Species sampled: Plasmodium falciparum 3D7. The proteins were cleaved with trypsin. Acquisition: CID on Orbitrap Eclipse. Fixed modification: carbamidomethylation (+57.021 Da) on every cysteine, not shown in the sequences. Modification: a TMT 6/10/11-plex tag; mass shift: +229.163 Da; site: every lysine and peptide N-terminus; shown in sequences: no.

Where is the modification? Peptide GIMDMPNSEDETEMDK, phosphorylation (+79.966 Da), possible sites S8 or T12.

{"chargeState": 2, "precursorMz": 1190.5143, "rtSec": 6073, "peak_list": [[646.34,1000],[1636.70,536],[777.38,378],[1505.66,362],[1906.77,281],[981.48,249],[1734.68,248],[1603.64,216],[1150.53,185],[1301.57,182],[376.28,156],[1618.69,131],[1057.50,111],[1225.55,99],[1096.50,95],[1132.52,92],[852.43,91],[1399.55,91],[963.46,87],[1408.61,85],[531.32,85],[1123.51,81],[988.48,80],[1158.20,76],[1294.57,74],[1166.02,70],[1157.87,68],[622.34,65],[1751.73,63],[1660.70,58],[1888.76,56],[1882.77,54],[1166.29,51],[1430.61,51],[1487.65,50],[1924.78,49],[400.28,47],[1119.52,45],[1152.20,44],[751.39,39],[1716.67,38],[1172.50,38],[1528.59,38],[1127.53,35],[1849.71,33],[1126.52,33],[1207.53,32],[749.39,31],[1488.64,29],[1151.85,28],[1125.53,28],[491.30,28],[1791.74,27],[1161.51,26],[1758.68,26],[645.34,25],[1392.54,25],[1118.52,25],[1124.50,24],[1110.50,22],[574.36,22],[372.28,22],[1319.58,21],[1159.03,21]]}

GIMDMPNS[+79.9663]EDETEMDK, modified at S8. A modification at S8 accounts for y6 at 981.48, y7 at 1096.50 and y8 at 1225.55, whereas one at T12 does not.

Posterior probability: 0.99
Fragment matches:
376.28	y1
491.30	y2
622.34	y3
751.39	y4
852.43	y5
981.48	y6
1096.50	y7
1225.55	y8
1392.54	y9
1603.64	y11
1734.68	y12
1849.71	y13
400.28	b2
531.32	b3
646.34	b4
777.38	b5
988.48	b7
1399.55	b10
1528.59	b11
1758.68	b13
963.46	y6-H2O
1207.53	y8-H2O
1294.57	y9-H3PO4
1408.61	y10-H3PO4
1505.66	y11-H3PO4
1636.70	y12-H3PO4
1716.67	y12-H2O
1751.73	y13-H3PO4
1882.77	y14-H3PO4
1057.50	b8-H3PO4
1301.57	b10-H3PO4
1430.61	b11-H3PO4
1660.70	b13-H3PO4
1791.74	b14-H3PO4
1906.77	b15-H3PO4
372.28	a2
749.39	a5